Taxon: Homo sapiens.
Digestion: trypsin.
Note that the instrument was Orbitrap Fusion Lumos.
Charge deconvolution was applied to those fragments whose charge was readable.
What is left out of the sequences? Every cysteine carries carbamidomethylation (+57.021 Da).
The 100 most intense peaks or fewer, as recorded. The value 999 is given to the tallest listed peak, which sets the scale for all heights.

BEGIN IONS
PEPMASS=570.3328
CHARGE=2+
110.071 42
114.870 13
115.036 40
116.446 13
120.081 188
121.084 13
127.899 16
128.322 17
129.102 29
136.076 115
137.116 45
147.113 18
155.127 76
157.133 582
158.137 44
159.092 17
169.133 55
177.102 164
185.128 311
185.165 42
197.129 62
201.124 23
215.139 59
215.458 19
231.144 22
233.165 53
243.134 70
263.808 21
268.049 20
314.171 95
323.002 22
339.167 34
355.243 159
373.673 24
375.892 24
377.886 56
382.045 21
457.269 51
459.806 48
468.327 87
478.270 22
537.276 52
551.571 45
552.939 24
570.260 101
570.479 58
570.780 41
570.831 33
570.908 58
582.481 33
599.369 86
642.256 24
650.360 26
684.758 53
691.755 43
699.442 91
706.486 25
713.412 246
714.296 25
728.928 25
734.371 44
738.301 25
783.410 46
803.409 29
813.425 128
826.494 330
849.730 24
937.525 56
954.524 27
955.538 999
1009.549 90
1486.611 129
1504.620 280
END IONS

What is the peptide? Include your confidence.
ALELNMLSLK[Label:13C(6)15N(2)] (confidence 0.99)

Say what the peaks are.
y1+ +K[Label:13C(6)15N(2)]	155.127
y3+ +SL	355.243
y4+ +L	468.327
y5+ +M	599.369
y6+ +N	713.412
y7+ +L	826.494
y8+ +E	955.538
y8++	478.270
b2+ +AL	185.128
b3+ +E	314.171
y1-H2O+	137.116
y8-H2O+	937.525
a2+	157.133
LS internal	201.124
LE-CO internal	215.139
LE internal	243.134
a2+ iso1	158.137